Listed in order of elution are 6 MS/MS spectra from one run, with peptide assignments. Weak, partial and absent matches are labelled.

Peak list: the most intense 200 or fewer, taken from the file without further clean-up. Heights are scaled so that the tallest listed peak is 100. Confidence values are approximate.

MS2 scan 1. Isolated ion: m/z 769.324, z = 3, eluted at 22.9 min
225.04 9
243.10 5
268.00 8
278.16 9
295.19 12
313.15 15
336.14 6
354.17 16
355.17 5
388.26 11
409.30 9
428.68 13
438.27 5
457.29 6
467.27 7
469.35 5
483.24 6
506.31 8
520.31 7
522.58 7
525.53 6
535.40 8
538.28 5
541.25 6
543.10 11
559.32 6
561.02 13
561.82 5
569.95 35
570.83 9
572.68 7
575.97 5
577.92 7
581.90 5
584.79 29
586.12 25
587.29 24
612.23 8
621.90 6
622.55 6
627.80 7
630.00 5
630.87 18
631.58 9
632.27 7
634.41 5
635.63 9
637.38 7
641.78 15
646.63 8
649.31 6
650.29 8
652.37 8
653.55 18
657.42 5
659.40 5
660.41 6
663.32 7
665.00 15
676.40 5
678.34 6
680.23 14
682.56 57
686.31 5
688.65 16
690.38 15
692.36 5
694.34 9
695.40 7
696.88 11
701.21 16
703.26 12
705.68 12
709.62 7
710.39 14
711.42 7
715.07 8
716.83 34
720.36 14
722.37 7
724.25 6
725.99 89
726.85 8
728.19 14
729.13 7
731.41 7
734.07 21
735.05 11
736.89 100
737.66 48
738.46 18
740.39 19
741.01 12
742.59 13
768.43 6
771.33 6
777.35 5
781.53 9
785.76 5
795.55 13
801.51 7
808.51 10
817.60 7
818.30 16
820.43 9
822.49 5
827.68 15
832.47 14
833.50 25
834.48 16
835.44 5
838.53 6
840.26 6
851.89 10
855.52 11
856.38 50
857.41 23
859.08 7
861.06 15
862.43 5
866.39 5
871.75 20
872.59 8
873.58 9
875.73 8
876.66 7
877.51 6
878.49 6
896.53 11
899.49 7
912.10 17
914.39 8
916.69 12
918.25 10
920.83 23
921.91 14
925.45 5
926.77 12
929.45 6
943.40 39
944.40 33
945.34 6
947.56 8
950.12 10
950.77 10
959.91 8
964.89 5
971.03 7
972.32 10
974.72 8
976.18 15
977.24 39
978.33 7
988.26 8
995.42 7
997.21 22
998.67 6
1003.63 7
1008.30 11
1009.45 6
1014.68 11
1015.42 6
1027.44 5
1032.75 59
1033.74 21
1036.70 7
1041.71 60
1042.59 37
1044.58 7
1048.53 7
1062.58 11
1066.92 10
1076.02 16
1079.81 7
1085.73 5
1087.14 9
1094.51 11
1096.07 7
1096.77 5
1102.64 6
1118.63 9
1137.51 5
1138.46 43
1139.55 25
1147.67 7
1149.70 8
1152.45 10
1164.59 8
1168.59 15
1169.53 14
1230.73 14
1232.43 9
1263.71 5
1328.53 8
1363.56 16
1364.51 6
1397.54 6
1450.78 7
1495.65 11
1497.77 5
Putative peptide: SHEIWTHSC[Carbamidomethyl]PQSPGN[Deamidated]GTDASH
Confidence: 0.75
Competing matches: n/a
Ion assignments:
mz,ion
243.10,y2
856.38,y9
943.40,y10
1168.59,y12
584.79,y12(2+)
1328.53,y13
665.00,y13(2+)
827.68,y16(2+)
977.24,y18(2+)
1041.71,y19(2+)
354.17,b3
467.27,b4
1138.46,b9
569.95,b9(2+)
1363.56,b11
682.56,b11(2+)
1450.78,b12
725.99,b12(2+)
997.21,b18(2+)
1032.75,b19(2+)
1076.02,b20(2+)
716.83,b12-H2O(2+)
225.04,b2 or y2-H2O
355.17,b3 M+1
857.41,y9 M+1
1139.55,b9 M+1
1169.53,y12 M+1
1364.51,b11 M+1

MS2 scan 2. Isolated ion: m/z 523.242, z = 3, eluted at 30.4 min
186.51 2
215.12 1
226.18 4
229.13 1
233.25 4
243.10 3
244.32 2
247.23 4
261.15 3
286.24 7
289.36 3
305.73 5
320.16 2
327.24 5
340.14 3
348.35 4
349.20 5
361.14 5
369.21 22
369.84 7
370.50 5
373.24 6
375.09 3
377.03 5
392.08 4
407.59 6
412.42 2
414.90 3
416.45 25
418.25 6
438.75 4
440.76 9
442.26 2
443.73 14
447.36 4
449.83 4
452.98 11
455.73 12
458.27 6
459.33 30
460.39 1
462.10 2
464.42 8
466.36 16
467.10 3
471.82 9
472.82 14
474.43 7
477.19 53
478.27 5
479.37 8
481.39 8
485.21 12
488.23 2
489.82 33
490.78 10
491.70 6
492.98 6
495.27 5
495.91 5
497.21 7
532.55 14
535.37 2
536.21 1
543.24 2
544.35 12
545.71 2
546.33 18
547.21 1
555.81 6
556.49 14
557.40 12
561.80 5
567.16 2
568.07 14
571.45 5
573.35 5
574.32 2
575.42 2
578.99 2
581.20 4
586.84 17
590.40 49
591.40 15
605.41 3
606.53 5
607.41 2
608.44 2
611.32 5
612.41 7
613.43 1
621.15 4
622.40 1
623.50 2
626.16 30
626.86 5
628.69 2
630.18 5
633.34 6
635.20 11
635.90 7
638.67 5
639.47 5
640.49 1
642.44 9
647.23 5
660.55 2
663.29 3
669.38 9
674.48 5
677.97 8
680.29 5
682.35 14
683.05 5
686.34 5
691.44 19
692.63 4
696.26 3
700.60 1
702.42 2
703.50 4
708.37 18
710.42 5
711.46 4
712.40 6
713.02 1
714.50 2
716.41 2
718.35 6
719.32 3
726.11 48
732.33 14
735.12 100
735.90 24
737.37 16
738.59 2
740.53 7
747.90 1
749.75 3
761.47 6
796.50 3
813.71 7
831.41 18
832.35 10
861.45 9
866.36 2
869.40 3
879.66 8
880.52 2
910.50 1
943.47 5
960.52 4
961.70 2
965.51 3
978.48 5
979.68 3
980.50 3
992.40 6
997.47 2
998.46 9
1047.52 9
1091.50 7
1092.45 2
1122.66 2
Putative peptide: VN[Deamidated]KDDEEFIESNK
Confidence: 0.90
Competing matches: n/a
Matched intensity: 36%
From protein: Ceruloplasmin (CP, P00450)
Order not fixed by the main ion series: N2-D4, D5-E6, N12-K13
Ion assignments:
mz,ion
261.15,y2
348.35,y3
477.19,y4
590.40,y5
737.37,y6
369.21,y6(2+)
866.36,y7
735.12,y12(2+)
458.27,b4
831.41,b7
416.45,b7(2+)
489.82,b8(2+)
1091.50,b9
546.33,b9(2+)
459.33,y4-H2O
726.11,y12-H2O(2+)
460.39,y4-H2O M+1
478.27,y4 M+1
591.40,y5 M+1
832.35,b7 M+1
1092.45,b9 M+1

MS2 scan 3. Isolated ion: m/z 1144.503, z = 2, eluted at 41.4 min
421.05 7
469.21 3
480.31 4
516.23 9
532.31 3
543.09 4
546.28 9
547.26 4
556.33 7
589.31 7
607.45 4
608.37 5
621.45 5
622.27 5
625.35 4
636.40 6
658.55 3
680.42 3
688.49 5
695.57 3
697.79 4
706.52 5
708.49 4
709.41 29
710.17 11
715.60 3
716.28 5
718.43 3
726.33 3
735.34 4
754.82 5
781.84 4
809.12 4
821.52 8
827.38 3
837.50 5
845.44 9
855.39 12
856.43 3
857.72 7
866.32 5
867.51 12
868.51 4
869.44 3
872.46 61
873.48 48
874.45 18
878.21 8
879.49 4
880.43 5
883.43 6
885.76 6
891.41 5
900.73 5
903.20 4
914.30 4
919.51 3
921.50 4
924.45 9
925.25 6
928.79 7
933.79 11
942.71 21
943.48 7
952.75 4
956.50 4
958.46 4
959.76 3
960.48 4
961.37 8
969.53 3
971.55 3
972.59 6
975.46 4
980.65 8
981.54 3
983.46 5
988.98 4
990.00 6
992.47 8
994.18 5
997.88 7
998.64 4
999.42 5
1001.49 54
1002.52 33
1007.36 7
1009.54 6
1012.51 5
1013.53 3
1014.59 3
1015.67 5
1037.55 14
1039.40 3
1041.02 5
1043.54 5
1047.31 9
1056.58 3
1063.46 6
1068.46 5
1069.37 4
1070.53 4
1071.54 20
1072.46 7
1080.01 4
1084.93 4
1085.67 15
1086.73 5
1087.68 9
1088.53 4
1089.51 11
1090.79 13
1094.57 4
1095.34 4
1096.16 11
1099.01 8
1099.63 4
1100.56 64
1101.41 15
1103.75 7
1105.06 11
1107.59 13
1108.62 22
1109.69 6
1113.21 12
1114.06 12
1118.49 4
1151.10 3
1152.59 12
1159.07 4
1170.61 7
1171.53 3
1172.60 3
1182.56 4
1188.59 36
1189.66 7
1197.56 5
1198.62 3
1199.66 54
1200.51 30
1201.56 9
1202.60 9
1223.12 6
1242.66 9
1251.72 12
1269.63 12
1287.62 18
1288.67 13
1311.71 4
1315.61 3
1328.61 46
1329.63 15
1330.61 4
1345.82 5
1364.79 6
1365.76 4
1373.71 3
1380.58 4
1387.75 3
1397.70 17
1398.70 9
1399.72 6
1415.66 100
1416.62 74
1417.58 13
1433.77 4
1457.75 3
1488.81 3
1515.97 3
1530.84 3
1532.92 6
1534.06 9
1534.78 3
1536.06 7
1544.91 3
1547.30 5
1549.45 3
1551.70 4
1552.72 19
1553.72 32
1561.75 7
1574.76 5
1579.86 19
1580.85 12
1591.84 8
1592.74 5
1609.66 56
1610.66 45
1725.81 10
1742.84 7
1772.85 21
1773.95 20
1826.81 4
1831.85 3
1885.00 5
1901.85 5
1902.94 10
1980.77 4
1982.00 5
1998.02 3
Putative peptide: [Formyl]-TKEEYGHSEVVEYYC[Carbamidomethyl]NPR
Confidence: 0.55
Competing matches: TK[Formyl]EEYGHSEVVEYYC[Carbamidomethyl]NPR, 0.25
Positional isomers that this scan does not fully resolve.
Ion assignments (best match):
mz,ion
546.28,y4
709.41,y5
872.46,y6
1001.49,y7
1100.56,y8
1199.66,y9
1328.61,y10
1415.66,y11
1552.72,y12
1609.66,y13
1772.85,y14
1901.85,y15
516.23,b4
960.48,b8
1089.51,b9
1188.59,b10
1287.62,b11
1579.86,b13
1742.84,b14
1902.94,b15
983.46,y7-H2O
1182.56,y9-NH3
1397.70,y11-H2O
1534.78,y12-H2O
1591.84,y13-H2O
718.43,b6-H2O
1071.54,b9-H2O
1170.61,b10-H2O
1269.63,b11-H2O
1561.75,b13-H2O
1725.81,b14-NH3
845.44,a7
855.39,b7-H2O or y6-NH3
547.26,y4 M+1
1002.52,y7 M+1
1101.41,y8 M+1
1189.66,b10 M+1
1200.51,y9 M+1
1288.67,b11 M+1
1329.63,y10 M+1
1580.85,b13 M+1
1610.66,y13 M+1
1773.95,y14 M+1

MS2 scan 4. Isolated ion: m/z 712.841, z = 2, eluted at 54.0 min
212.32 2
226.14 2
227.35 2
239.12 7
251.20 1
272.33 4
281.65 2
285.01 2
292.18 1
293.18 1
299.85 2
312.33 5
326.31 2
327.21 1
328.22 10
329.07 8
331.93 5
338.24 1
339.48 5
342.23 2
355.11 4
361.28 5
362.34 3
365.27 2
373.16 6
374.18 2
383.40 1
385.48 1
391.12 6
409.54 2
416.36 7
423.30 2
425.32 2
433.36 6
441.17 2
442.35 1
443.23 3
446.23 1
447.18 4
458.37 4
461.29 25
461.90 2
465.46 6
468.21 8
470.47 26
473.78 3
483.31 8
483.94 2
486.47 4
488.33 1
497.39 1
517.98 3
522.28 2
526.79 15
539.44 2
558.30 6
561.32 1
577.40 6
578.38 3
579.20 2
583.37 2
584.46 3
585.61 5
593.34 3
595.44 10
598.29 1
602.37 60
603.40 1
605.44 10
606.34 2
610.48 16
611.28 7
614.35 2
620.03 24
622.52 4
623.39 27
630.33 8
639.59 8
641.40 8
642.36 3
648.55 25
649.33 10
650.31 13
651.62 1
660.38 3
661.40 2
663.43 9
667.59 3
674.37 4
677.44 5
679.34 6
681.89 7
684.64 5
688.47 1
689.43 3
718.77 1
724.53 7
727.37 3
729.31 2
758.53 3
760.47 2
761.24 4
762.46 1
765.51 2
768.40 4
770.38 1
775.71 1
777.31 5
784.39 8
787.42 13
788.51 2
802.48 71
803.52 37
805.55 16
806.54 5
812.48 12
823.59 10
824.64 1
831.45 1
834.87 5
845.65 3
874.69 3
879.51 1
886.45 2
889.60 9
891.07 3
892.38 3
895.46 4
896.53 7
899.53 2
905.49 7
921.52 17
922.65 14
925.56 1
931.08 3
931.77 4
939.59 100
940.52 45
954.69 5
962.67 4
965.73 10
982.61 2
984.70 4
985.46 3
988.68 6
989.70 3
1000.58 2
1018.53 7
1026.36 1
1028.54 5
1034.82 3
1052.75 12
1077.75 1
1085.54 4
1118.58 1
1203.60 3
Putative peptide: EGWIHTVC[Carbamidomethyl]IN[Ammonia-loss]GR
Confidence: 0.75
Competing matches: n/a
Ion assignments:
mz,ion
602.37,y5
802.48,y7
939.59,y8
470.47,y8(2+)
1052.75,y9
526.79,y9(2+)
620.03,y10(2+)
648.55,y11(2+)
373.16,b3
486.47,b4
623.39,b5
724.53,b6
823.59,b7
921.52,y8-H2O
461.29,y8-H2O(2+)
639.59,y11-H2O(2+)
605.44,b5-H2O
805.55,b7-H2O
458.37,a4
595.44,a5
374.18,b3 M+1
603.40,y5 M+1
606.34,b5-H2O M+1
803.52,y7 M+1
806.54,b7-H2O M+1
824.64,b7 M+1
940.52,y8 M+1

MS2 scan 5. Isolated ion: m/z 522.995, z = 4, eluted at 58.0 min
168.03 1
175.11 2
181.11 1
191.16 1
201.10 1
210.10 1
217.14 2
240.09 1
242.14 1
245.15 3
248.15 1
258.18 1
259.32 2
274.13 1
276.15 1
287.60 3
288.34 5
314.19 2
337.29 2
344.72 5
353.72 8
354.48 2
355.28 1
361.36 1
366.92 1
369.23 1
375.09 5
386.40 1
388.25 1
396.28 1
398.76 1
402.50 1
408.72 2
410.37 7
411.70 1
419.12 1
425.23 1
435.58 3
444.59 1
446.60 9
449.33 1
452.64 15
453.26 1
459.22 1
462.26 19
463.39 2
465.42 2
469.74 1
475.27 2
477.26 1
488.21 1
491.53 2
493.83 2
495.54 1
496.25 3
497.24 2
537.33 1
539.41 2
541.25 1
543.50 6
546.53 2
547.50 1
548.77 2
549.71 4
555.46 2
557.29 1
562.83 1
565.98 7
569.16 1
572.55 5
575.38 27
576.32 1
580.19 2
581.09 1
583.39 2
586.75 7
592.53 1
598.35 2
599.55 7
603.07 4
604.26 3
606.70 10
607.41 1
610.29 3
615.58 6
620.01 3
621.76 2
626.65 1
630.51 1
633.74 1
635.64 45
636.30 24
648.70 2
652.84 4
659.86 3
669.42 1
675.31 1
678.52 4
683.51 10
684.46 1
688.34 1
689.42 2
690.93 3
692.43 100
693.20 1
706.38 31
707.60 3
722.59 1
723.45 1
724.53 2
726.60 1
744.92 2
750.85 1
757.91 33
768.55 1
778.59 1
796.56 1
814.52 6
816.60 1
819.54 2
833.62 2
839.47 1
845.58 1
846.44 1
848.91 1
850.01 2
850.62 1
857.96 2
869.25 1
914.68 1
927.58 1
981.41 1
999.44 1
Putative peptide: DDKHEQDMVN[Deamidated]GIMLSVEK
Confidence: 0.75
Competing matches: n/a
Ion assignments:
mz,ion
375.09,y3
462.26,y4
575.38,y5
706.38,y6
819.54,y7
549.71,b9(2+)
635.64,b11(2+)
692.43,b12(2+)
757.91,b13(2+)
814.52,b14(2+)
683.51,b12-H2O(2+)
463.39,y4 M+1
576.32,y5 M+1

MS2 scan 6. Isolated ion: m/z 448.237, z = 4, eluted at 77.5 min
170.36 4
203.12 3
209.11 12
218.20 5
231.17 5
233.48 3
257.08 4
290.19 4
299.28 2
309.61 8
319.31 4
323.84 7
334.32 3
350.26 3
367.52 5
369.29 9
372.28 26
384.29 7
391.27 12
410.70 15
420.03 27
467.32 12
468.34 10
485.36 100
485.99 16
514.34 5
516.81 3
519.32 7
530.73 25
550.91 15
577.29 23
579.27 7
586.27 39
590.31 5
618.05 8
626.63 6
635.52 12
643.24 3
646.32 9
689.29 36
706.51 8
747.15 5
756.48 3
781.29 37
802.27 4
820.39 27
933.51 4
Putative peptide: MEEVEAMLLPETLKR with an M+1 precursor
Confidence: 0.98
Competing matches: n/a
Matched intensity: 57%
From protein: Alpha-1-antichymotrypsin (SERPINA3, P01011)
Order not fixed by the main ion series: M1-E5, L9-P10, E11-T12, L13-R15
Ion assignments:
mz,ion
209.11,y3(2+)
646.32,y5
485.36,y8(2+)
550.91,y9(2+)
586.27,y10(2+)
391.27,y10(3+)
618.05,b5
689.29,b6
820.39,b7
410.70,b7(2+)
933.51,b8
577.29,y10-H2O(2+)
802.27,b7-H2O
372.28,y6(2+) or b3-H2O
467.32,b8(2+) or y12(3+)

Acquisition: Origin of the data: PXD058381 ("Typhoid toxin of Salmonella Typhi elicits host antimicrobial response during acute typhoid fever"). Sample origin: Homo sapiens. Plasma proteomics of human participants challenged with wild-type toxigenic or toxin-negative Salmonella Typhi, compared with uninfected baseline samples. The study asks which host proteins are released in response to typhoid toxin during bacteraemia. Experimental condition: material: blood plasma, immunodepleted of 14 abundant proteins. The protease here was trypsin. Instrument: LTQ Orbitrap Elite (fragmentation by CID). The fragment scans are low resolution (about ±0.5 m/z).